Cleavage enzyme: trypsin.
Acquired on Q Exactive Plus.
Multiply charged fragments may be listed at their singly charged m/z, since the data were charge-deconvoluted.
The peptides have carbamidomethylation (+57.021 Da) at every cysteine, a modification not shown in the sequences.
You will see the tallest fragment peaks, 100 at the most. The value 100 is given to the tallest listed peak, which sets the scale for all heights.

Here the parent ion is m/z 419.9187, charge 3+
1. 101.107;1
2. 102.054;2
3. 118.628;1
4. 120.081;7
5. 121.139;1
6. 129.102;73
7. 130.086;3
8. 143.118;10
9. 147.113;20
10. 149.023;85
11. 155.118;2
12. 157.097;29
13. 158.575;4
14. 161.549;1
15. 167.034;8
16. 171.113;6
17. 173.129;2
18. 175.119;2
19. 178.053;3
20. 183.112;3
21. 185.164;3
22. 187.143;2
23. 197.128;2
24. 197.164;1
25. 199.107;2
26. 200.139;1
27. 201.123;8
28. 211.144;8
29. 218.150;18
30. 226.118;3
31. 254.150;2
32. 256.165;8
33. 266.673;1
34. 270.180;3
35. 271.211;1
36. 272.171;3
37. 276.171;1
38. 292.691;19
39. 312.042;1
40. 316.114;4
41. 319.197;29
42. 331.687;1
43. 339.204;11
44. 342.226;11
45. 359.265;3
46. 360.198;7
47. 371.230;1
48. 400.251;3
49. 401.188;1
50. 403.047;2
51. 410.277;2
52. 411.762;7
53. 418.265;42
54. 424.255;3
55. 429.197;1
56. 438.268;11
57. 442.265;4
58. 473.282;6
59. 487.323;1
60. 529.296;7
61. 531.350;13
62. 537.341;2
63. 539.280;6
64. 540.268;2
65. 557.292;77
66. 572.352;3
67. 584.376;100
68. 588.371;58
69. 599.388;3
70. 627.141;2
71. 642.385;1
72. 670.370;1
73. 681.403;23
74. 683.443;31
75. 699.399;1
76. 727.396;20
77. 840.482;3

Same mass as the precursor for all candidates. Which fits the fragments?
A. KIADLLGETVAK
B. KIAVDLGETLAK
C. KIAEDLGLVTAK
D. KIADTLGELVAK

C, namely KIAEDLGLVTAK.

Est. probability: 0.99
Peak labels: 101.107 is a1; 102.054 is immonium E; 129.102 is y1-18; 130.086 is y1-17; 143.118 is LG-28 internal; 147.113 is y1; 171.113 is LG internal; 200.139 is y2-18; 201.123 is y2-17; 218.150 is y2; 270.180 is GLV internal; 316.114 is AED internal; 319.197 is y3; 342.226 is y7-18^2; 371.230 is GLVT internal; 400.251 is y4-18; 418.265 is y4; 424.255 is b4-18; 429.197 is IAED internal; 442.265 is b4; 529.296 is a5; 531.350 is y5; 539.280 is b5-18; 540.268 is b5-17; 557.292 is b5; 588.371 is y6; 642.385 is a6; 670.370 is b6; 683.443 is y7-18; 699.399 is a7; 727.396 is b7; 840.482 is b8